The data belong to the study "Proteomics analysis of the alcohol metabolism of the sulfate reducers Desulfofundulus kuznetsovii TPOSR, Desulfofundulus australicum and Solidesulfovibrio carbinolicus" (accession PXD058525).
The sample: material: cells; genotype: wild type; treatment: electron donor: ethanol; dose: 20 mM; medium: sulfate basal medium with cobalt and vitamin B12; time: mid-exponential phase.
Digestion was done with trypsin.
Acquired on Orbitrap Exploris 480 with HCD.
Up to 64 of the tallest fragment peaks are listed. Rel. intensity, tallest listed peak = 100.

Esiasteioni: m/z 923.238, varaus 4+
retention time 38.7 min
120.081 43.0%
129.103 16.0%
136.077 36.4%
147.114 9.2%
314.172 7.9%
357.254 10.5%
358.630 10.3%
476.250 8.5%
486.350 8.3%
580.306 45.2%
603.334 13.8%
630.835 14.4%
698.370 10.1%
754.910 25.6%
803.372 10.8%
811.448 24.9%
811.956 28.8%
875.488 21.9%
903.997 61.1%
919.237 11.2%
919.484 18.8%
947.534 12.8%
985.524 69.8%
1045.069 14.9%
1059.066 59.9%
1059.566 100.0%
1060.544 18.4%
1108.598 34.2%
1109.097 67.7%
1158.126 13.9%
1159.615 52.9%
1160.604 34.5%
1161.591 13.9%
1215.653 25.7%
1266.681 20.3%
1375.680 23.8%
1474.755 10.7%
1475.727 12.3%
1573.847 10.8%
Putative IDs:
1) DLVRETELRPADLIQGYFVVDTPDADFEKPIK - 90%
Share of listed intensity explained: 81%
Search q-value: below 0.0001
Protein: Delta-aminolevulinic acid dehydratase (C3Y92_18180, A0A4P6HUA9)
Residues: 20-51
Measured neutral mass: 3688.923 Da
Stretches of unproven order: D1-D12, P23-D24, A25-K29, P30-I31
Annotation:
120.081 43.0% = immonium F
129.103 16.0% = y1-H2O
136.077 36.4% = immonium Y
147.114 9.2% = y1
314.172 7.9% = internal VVD
357.254 10.5% = y3
358.630 10.3% = unknown
476.250 8.5% = unknown
486.350 8.3% = unknown
580.306 45.2% = y10^2
603.334 13.8% = unknown
630.835 14.4% = y11^2
698.370 10.1% = b12^2
754.910 25.6% = b13^2
803.372 10.8% = unknown
811.448 24.9% = b14^2
811.956 28.8% = b14^2 13C
875.488 21.9% = b15^2
903.997 61.1% = b16^2
919.237 11.2% = unknown
919.484 18.8% = unknown
947.534 12.8% = y8
985.524 69.8% = b17^2
1045.069 14.9% = unknown
1059.066 59.9% = b18^2
1059.566 100.0% = b18^2 13C
1060.544 18.4% = unknown
1108.598 34.2% = b19^2
1109.097 67.7% = b19^2 13C
1158.126 13.9% = b20^2
1159.615 52.9% = y10
1160.604 34.5% = unknown
1161.591 13.9% = unknown
1215.653 25.7% = b21^2
1266.681 20.3% = unknown
1375.680 23.8% = y12
1474.755 10.7% = y13
1475.727 12.3% = unknown
1573.847 10.8% = y14